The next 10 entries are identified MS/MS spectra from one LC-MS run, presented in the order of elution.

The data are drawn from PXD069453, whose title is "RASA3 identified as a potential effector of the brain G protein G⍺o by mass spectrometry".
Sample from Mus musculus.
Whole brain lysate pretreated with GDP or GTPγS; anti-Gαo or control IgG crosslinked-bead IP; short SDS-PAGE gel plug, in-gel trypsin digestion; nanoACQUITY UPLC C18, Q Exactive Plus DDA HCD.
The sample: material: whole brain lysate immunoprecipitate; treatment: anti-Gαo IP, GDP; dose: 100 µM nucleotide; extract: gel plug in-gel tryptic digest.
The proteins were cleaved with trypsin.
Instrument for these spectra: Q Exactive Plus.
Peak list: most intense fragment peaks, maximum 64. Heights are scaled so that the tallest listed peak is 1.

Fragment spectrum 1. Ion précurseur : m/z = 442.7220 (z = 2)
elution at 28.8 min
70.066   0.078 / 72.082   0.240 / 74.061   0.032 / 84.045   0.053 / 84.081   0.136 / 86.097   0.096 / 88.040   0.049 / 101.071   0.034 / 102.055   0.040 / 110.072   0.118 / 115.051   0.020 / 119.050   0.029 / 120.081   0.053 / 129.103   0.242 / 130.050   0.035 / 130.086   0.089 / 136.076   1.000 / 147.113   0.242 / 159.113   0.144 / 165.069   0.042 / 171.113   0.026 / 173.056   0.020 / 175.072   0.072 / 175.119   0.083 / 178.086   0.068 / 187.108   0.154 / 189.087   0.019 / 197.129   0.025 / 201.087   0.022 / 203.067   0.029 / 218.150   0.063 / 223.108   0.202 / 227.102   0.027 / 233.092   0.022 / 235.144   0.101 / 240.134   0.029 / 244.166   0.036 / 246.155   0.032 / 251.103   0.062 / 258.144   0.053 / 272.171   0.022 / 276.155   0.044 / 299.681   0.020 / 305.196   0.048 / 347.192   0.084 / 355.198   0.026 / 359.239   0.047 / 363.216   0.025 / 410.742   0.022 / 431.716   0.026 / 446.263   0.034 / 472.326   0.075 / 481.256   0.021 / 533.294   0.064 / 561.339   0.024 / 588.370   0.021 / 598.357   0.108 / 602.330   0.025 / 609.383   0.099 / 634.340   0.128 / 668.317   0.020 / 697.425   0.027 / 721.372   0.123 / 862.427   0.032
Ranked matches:
* YSTSVAEK (prob. 99%)
Interpreted peaks: 72.082 V immonium | 74.061 T immonium | 84.045 E-H2O immonium | 84.081 K-NH3 immonium | 102.055 E immonium | 129.103 y1-H2O | 130.086 y1-NH3 | 136.076 Y immonium | 147.113 y1 | 159.113 int(SV-CO) | 171.113 int(VA) | 187.108 int(SV) | 189.087 int(ST) | 201.087 int(AE) | 223.108 a2 | 233.092 b2-H2O | 251.103 b2 | 258.144 y2-H2O | 276.155 y2 | 347.192 y3 | 446.263 y4 | 533.294 y5 | 634.340 y6 | 721.372 y7

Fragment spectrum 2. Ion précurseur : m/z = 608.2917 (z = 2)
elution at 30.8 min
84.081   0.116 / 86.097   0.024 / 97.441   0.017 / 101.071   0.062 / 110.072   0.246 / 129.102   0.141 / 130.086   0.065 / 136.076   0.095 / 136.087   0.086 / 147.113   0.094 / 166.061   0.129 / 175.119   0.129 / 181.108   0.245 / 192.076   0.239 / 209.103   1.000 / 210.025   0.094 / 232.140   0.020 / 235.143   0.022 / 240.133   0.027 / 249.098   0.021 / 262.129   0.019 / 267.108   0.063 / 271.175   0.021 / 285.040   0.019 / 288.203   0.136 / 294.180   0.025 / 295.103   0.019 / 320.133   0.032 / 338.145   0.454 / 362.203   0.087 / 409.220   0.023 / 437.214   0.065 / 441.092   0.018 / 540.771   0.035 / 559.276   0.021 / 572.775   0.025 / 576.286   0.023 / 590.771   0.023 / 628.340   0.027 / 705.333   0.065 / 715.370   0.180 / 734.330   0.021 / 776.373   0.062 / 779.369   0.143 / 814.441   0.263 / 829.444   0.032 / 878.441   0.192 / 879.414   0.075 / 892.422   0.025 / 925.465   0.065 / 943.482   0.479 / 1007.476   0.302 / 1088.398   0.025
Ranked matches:
* AHEVSM[+15.9949]QELR (prob. 99%)
Interpreted peaks: 86.097 L/I immonium | 101.071 Q immonium | 110.072 H immonium | 175.119 y1 | 181.108 a2 | 209.103 b2 | 249.098 int(HE-H2O) | 267.108 int(HE) | 271.175 y2-NH3 | 288.203 y2 | 320.133 b3-H2O | 338.145 b3 | 409.220 a4 | 437.214 b4 | 540.771 y9-CH4SO++ | 572.775 y9++ | 628.340 y5-CH4SO | 715.370 y6-CH4SO | 779.369 y6 | 814.441 y7-CH4SO | 878.441 y7 | 943.482 y8-CH4SO | 1007.476 y8

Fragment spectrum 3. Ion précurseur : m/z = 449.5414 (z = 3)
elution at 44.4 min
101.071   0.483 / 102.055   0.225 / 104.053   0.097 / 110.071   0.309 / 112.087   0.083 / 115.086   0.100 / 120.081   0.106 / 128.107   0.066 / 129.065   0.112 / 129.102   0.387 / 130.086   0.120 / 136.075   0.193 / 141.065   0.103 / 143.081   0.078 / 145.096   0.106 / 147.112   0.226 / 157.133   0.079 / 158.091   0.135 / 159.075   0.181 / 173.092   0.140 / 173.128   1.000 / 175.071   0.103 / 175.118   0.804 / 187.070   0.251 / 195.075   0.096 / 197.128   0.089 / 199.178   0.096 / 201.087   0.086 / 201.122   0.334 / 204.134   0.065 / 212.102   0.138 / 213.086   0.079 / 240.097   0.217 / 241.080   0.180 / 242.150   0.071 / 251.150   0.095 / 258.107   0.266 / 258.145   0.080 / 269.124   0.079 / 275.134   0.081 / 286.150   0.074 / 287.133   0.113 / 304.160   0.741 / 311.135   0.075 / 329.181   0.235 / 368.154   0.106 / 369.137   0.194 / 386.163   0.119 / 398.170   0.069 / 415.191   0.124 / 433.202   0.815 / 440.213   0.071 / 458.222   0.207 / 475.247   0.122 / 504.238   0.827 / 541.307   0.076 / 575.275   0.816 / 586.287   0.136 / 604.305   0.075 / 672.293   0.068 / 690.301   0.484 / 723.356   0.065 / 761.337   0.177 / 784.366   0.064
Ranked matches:
* SLQEQADAAEER (prob. 90%)
Interpreted peaks: 101.071 Q immonium | 102.055 E immonium | 112.087 R-NH3 immonium | 115.086 int(AA-CO) | 143.081 int(AA) | 158.091 y1-NH3 | 159.075 int(AD-CO) | 173.092 int(AE-CO) | 173.128 a2 | 175.118 y1 | 187.070 int(AD) | 201.087 int(AE) | 201.122 b2 | 240.097 int(QE-H2O) | 242.150 int(LQ) | 258.107 int(QE) | 286.150 y2-H2O | 287.133 y2-NH3 | 304.160 y2 | 329.181 b3 | 368.154 int(QEQ-H2O) | 386.163 int(QEQ) | 415.191 y3-H2O | 433.202 y3 | 440.213 b4-H2O | 458.222 b4 | 504.238 y4 | 575.275 y5 | 672.293 y6-H2O | 690.301 y6 | 761.337 y7

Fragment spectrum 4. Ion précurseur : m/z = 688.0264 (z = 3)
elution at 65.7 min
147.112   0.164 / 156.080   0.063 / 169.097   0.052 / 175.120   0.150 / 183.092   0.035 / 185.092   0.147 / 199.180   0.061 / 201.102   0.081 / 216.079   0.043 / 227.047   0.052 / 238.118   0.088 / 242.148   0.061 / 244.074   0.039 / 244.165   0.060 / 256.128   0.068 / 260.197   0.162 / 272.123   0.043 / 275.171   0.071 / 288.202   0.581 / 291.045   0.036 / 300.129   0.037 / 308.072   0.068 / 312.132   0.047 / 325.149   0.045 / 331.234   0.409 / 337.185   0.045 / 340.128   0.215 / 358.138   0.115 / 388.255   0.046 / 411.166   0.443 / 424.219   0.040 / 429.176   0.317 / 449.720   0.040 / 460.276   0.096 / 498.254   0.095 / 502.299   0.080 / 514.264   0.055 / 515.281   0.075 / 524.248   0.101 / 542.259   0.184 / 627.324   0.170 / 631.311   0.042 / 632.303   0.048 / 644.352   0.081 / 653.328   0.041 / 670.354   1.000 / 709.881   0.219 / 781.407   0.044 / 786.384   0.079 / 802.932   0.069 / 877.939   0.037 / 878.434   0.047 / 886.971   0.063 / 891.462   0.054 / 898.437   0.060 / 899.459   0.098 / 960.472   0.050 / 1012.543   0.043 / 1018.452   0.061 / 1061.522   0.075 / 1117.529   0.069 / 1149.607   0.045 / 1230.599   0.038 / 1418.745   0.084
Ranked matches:
* TTSPASVPTAHLIHQTTGSR (prob. 90%)
Interpreted peaks: 175.120 y1 | 185.092 b2-H2O | 272.123 b3-H2O | 631.311 y6-H2O | 632.303 y6-NH3 | 709.881 y13++ | 786.384 y7 | 802.932 y15++ | 886.971 y17++ | 899.459 y8 | 1012.543 y9 | 1149.607 y10 | 1418.745 y13

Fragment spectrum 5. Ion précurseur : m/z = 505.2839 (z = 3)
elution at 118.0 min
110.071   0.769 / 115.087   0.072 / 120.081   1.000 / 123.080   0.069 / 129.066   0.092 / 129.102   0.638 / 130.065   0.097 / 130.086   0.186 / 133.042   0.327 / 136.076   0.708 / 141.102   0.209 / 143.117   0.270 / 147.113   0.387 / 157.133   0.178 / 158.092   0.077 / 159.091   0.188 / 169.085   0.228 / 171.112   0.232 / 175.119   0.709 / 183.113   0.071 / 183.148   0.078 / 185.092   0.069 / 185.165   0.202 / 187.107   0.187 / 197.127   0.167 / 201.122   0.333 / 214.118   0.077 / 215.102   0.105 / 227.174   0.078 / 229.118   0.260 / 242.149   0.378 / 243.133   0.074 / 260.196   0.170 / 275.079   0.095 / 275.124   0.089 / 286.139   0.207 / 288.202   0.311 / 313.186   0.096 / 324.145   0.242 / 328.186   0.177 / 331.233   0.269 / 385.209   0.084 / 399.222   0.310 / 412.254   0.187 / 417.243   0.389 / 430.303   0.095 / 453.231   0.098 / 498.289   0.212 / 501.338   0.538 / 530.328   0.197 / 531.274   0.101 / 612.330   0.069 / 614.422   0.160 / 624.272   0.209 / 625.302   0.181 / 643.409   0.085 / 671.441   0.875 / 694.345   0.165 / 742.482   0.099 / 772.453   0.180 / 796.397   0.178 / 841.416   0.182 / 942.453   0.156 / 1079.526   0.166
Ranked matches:
* IDVAVNC[+57.0215]AGIAVAIK (prob. 99%)
Interpreted peaks: 129.102 y1-H2O | 130.086 y1-NH3 | 133.042 C(cam) immonium | 147.113 y1 | 201.122 a2 | 229.118 b2 | 242.149 int(AGI) | 260.196 y2 | 286.139 int(DVA) | 313.186 int(AGIA) | 328.186 b3 | 331.233 y3 | 385.209 int(DVAV) | 399.222 b4 | 430.303 y4 | 498.289 b5 | 501.338 y5 | 612.330 b6 | 614.422 y6 | 671.441 y7 | 742.482 y8

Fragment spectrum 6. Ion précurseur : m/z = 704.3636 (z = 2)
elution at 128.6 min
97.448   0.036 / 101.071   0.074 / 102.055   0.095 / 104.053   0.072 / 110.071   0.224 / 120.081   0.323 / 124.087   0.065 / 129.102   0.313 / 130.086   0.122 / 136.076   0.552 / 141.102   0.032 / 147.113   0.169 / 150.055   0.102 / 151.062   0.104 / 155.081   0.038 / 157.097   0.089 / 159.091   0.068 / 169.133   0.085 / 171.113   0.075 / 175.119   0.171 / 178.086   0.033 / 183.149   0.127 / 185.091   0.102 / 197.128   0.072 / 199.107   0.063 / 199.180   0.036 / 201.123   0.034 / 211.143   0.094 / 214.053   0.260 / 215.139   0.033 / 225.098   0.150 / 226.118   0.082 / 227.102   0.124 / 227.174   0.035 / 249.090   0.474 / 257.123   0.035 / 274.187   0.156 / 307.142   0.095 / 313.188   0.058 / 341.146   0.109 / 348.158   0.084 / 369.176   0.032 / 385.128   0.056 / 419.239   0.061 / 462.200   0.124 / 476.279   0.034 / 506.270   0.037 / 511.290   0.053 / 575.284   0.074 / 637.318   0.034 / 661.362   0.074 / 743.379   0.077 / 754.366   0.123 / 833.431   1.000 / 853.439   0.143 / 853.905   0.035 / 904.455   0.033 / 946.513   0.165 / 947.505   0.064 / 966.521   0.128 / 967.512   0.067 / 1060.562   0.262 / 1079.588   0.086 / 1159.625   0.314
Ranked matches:
* TM[+15.9949]VNLPVMSPFR (prob. 90%)
Interpreted peaks: 104.053 M immonium | 120.081 F immonium | 169.133 int(PV-CO) | 175.119 y1 | 183.149 int(LP-CO) | 185.091 b2-CH4SO | 197.128 int(PV) | 211.143 int(LP) | 249.090 b2 | 348.158 b3 | 419.239 y3 | 462.200 b4 | 506.270 y4 | 575.284 b5 | 833.431 y7 | 946.513 y8 | 1060.562 y9 | 1159.625 y10

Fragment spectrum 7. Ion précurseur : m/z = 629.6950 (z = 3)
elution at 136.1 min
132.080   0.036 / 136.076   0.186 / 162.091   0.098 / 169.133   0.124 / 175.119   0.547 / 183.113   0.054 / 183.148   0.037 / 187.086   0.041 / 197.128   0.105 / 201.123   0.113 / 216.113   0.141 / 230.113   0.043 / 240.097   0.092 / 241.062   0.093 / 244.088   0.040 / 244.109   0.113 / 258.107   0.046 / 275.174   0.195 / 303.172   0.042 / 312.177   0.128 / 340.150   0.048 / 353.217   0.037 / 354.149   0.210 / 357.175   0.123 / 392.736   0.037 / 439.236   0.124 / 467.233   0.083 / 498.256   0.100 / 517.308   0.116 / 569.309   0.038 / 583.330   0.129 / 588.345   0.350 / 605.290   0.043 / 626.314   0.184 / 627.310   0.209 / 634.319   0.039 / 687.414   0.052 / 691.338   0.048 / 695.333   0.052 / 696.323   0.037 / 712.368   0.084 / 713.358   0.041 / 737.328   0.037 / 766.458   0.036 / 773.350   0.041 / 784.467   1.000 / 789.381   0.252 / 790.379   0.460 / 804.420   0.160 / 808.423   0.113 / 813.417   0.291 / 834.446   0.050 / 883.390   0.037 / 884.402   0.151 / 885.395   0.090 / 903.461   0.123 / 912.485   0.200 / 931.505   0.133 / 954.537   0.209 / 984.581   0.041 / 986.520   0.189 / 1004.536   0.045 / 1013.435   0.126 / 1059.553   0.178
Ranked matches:
* DKAGYVGLVTVPVATLAGR (prob. 99%)
Interpreted peaks: 136.076 Y immonium | 175.119 y1 | 303.172 y3 | 392.736 y8++ | 517.308 y5 | 588.345 y6 | 634.319 b6 | 687.414 y7 | 691.338 b7 | 766.458 y8-H2O | 784.467 y8 | 804.420 b8 | 984.581 y10 | 986.520 b10-H2O | 1004.536 b10

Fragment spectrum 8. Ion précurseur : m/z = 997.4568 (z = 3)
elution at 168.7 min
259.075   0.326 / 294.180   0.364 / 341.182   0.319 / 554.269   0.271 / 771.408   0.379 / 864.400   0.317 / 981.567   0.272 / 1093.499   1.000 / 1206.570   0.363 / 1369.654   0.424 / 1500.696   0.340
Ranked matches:
* EM[+15.9949]ASVGEPDKLSMVMYLTQFYEMFK (prob. 85%)
* EMASVGEPDKLSM[+15.9949]VMYLTQFYEMFK (prob. 5%)
Interpreted peaks for the first candidate: 259.075 b2-H2O | 294.180 y2 | 341.182 int(PDK) | 554.269 y4 | 864.400 y6 | 1093.499 y8 | 1206.570 y9 | 1369.654 y10 | 1500.696 y11

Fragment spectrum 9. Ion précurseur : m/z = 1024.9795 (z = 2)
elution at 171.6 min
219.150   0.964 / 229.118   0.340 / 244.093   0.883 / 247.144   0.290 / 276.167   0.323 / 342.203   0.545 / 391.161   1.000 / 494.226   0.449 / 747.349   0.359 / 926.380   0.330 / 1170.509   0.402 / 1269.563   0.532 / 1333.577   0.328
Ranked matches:
* VFQDLLYLMDWMAEM[+15.9949]K (prob. 85%)
* VFQDLLYLMDWM[+15.9949]AEMK (prob. 5%)
Interpreted peaks for the first candidate: 219.150 a2 | 229.118 int(DL) | 244.093 int(QD) | 247.144 b2 | 342.203 int(DLL) | 391.161 int(FQD) | 494.226 y4 | 747.349 y6-CH4SO | 926.380 y7 | 1170.509 y9 | 1269.563 y10-CH4SO | 1333.577 y10

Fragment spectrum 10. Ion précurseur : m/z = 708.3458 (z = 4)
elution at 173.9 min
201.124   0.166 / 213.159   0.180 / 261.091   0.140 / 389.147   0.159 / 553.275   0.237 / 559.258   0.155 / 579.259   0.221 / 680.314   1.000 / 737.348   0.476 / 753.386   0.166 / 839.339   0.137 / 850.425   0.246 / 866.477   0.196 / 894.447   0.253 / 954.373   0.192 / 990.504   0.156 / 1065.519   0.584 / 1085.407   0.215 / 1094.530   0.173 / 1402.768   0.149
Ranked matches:
* DLEEHIISAGLADMVAAAETITTDSEK (prob. 90%)
Interpreted peaks: 201.124 a2 | 579.259 y5 | 680.314 y6 | 737.348 b6 | 850.425 b7 | 894.447 y8 | 990.504 b9-H2O | 1065.519 b10 | 1094.530 y10